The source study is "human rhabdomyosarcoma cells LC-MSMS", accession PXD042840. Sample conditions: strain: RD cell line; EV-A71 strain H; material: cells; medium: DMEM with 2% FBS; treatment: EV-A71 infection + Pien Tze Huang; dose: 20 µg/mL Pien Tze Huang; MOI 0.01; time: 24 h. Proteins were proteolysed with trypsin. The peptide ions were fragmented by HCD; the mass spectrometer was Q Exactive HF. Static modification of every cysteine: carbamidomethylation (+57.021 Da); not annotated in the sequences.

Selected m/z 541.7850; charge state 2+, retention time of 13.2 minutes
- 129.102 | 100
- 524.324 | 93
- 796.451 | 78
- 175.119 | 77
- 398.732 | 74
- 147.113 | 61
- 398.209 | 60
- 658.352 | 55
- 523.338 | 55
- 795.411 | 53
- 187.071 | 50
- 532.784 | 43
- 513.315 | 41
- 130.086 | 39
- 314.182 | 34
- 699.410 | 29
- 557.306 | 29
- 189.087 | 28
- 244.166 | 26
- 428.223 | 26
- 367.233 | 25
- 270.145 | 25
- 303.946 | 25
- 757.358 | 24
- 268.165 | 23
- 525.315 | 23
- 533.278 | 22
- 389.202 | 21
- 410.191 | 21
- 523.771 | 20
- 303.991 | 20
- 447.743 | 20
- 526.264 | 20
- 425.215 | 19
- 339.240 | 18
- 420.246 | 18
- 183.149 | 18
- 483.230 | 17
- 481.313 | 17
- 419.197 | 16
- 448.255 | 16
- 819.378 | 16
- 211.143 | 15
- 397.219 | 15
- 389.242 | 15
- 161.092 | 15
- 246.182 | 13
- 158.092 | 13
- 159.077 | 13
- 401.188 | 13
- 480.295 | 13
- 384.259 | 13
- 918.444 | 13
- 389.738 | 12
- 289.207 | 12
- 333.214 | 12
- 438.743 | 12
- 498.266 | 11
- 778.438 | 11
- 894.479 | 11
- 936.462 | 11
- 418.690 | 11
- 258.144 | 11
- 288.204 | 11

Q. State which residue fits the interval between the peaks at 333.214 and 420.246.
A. Gap 87.032: serine (S), residue mass 87.032.

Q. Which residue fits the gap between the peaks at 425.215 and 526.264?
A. The difference is 101.049, which corresponds to threonine (T), residue mass 101.048.

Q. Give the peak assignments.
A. y1 +K at 147.11, y2 +V at 246.18, y3 +S at 333.21, y4 +S at 420.25, y5 +H at 557.31, y6 +T at 658.35, y7 +H at 795.41, y7++ at 398.21, y8 +V at 894.48, y8++ at 447.74, y9++ +T at 498.27, b2 +ST at 189.09, b4 +VH at 425.22, b5 +T at 526.26, b8++ +HSS at 419.20, b9 +V at 936.46, y1-H2O at 129.10, y1-NH3 at 130.09, y7-H2O++ at 389.20, y8-H2O++ at 438.74, b3-H2O at 270.15, b8-H2O at 819.38, b8-H2O++ at 410.19, b9-H2O at 918.44, a2 at 161.09, a4 at 397.22, precursor-H2O++ at 532.78

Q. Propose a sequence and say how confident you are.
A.
- STVHTHSSVK (secure)

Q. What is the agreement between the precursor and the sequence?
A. From the calculated m/z, 541.7831, an error of +3.5 ppm follows.

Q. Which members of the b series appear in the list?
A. b2, b4, b5, b8 and b9.